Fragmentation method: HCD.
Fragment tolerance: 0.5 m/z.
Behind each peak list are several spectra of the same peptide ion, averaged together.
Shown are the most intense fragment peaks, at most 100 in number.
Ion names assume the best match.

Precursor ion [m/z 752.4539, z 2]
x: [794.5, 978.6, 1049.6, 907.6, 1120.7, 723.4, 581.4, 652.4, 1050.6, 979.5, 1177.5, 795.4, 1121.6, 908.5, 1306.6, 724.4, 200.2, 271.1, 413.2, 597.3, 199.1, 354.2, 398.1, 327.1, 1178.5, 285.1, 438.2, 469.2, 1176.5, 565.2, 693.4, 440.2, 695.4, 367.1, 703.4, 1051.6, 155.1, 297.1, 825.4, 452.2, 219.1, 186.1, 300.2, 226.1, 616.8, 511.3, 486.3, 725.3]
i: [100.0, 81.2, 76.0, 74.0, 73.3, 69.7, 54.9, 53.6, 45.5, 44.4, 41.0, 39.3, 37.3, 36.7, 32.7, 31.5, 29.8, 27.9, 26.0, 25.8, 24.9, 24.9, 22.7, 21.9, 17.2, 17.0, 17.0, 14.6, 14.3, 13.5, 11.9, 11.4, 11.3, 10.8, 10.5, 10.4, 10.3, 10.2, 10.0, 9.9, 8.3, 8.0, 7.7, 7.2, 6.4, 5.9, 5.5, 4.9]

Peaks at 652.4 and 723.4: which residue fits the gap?
Gap of 71.0 observed, consistent with residue mass 71.0 for alanine (A).

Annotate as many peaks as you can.
354.2 -> y3-NH3 | 367.1 -> b4-NH3 | 438.2 -> b5-NH3 | 581.4 -> y5 | 597.3 -> b7 | 652.4 -> y6 | 693.4 -> b8-NH3 | 723.4 -> y7 | 724.4 -> y7 M+1 | 794.5 -> y8 | 795.4 -> y8 M+1 | 907.6 -> y9 | 908.5 -> y9 M+1 | 978.6 -> y10 | 979.5 -> y10 M+1 | 1049.6 -> y11 | 1050.6 -> y11 M+1 | 1120.7 -> y12 | 1121.6 -> y12 M+1

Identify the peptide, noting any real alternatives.
LAAQAAALAAAPLPVR (confident)

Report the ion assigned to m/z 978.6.
For m/z 978.6, the assignment is y10: the last 10 residues (ALAAAPLPVR), charge 1+.

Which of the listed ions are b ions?
b7.

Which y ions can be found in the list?
y5, y6, y7, y8, y9, y10, y11 and y12.